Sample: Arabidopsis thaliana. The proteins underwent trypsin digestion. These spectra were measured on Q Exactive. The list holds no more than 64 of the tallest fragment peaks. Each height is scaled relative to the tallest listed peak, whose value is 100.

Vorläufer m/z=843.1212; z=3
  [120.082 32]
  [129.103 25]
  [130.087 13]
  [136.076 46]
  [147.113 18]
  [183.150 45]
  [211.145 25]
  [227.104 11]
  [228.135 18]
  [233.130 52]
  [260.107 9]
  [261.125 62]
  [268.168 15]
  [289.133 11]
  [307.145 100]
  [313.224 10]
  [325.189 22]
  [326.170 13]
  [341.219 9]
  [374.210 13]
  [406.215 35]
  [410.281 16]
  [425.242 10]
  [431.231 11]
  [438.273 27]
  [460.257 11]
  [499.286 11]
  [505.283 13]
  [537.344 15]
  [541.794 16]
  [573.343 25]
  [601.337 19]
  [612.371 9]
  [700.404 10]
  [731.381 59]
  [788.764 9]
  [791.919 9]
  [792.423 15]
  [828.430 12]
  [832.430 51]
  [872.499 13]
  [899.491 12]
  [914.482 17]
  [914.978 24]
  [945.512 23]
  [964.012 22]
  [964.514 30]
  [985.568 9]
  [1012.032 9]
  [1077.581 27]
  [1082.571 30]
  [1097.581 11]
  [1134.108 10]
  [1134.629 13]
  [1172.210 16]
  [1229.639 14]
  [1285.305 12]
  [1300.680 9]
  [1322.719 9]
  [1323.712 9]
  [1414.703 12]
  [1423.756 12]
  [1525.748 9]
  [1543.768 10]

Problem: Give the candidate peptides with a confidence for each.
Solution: YPLGGIVTAIQNAFHITPEVVC[+57.0215]K, confident

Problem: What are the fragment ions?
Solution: 307.15 is y2; 261.13 is b2; 731.38 is y6; 233.13 is a2; 832.43 is y7; 136.08 is imm(Y); 183.15 is int. PL-CO; 406.22 is y3; 120.08 is imm(F); 1082.57 is y9; 964.51 is y17 2+ 13C; 1077.58 is y20 2+; 438.27 is int. PLGGI; 129.10 is y1-H2O; 573.34 is a6; 211.15 is int. PL; 914.98 is y16 2+ 13C; 945.51 is y8; 964.01 is y17 2+; 325.19 is int. PLGG; 601.34 is b6; 147.11 is y1; 228.14 is int. LGG; 914.48 is y16 2+; 541.79 is y9 2+; 792.42 is b15 2+ 13C; 537.34 is int. PLGGIV; 268.17 is int. PLG; 1229.64 is y10; 505.28 is y4; 872.50 is b9; 130.09 is y1-NH3; 326.17 is int. PEV; 374.21 is b3; 828.43 is y14 2+; 1414.70 is y12; 431.23 is b4; 227.10 is int. PE; 289.13 is y2-H2O; 700.40 is b7; 1134.11 is y21 2+; 425.24 is int. PEVV; 788.76 is y22 3+; 791.92 is b15 2+; 1012.03 is b19 2+; 1525.75 is y13-NH3; 260.11 is int. VC[+57.0215]; 985.57 is b10; 341.22 is int. LGGI; 1300.68 is y11